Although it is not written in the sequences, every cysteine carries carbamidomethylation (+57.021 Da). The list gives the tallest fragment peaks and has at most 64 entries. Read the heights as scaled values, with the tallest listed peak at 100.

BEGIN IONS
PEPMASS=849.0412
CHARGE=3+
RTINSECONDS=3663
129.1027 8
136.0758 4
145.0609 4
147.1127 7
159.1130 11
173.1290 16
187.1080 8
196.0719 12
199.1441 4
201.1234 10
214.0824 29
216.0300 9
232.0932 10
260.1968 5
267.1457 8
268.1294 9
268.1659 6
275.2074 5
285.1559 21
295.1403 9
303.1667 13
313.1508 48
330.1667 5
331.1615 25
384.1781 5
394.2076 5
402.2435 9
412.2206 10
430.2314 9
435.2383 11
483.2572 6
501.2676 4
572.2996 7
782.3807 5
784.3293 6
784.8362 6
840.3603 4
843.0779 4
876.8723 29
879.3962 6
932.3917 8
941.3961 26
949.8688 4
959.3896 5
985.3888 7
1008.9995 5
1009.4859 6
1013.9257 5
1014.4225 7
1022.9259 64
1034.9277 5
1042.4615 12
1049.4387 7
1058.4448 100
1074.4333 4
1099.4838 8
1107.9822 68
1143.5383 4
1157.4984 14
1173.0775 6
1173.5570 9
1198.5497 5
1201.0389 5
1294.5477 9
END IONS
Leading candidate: GSSVVAYEGQSWHDYCFHCKK
Certainty: almost certain, 99%
Modified residues: only the fixed ones
Mass error: +2.6 ppm
Explained intensity: 74%
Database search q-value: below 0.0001
Measured neutral mass: 2544.102 Da
Order not shown by the fragments: G1-S2, G9-Q10, S11-W12, C16-F17
Ion assignments:
y1+ +K	147.11
y2+ +K	275.21
y3+ +C	435.24
y4+ +H	572.30
y6+ +CF	879.40
y7+ +Y	1042.46
y8+ +D	1157.50
y9+ +H	1294.55
y11++ +SW	784.33
y13++ +GQ	876.87
y14++ +E	941.40
y15++ +Y	1022.93
y16++ +A	1058.44
y17++ +V	1107.98
y19++ +SV	1201.04
b2+ +GS	145.06
b3+ +S	232.09
b4+ +V	331.16
b5+ +V	430.23
b6+ +A	501.27
y1-H2O+	129.10
y14-H2O++	932.39
y15-H2O++	1013.93
y15-NH3++	1014.42
y16-H2O++	1049.44
b3-H2O+	214.08
b4-H2O+	313.15
b5-H2O+	412.22
b6-H2O+	483.26
a4+	303.17
int SV-CO	159.11
int SV	187.11
int VV	199.14
imm Y	136.08
y11++ isotope	784.84

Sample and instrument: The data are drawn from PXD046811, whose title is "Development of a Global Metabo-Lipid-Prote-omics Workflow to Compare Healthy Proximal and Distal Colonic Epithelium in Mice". The sample was sourced from Mus musculus. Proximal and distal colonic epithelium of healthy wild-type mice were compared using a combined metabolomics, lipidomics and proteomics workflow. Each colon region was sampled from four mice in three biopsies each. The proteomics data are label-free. Sample details: genotype: wild type; health: healthy. Enzyme: trypsin. How were the spectra acquired? On Q Exactive HF-X, using HCD.